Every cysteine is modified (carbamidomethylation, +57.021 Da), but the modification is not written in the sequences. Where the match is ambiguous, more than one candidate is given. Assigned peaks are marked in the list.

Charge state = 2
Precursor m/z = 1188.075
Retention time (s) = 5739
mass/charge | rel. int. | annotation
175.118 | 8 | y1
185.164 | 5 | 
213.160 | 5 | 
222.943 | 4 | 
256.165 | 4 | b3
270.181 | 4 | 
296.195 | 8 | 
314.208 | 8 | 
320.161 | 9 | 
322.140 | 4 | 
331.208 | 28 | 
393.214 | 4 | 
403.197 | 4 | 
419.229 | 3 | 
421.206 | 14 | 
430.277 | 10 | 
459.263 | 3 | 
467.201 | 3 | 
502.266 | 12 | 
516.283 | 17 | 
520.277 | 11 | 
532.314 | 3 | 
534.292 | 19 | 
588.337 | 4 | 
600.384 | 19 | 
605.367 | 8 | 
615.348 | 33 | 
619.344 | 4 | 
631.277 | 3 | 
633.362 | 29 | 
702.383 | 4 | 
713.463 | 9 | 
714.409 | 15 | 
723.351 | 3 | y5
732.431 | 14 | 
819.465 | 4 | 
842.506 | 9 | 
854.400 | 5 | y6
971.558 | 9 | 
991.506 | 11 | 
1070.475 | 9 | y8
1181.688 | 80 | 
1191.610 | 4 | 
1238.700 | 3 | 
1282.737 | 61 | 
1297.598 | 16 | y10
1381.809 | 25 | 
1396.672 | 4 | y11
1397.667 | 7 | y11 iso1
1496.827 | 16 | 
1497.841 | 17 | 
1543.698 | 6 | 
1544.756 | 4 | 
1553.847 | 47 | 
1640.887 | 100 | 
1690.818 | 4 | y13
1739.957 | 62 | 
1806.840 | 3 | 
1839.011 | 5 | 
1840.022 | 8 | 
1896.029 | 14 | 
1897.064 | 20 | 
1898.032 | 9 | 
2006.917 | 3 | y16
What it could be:
#1 VGVLSNDFFVNLTDMAYQWR (probable)
Mods: none | Monoisotopic mass: 2374.1416 Da | Matched intensity: 7% | Backbone bonds with an ion: 9 of 19 | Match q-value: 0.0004 | Protein match: Catalase-peroxidase (katG, P73911) | Taxon: Synechocystis sp.

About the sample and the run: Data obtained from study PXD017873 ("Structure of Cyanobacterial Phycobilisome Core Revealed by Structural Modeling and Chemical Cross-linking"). Source organism: Synechocystis sp. PCC 6803 substr. GT-S. Sample details: treatment: BS3 chemical cross-linking. Protease for the digest: trypsin. Acquisition instrument: Q Exactive HF.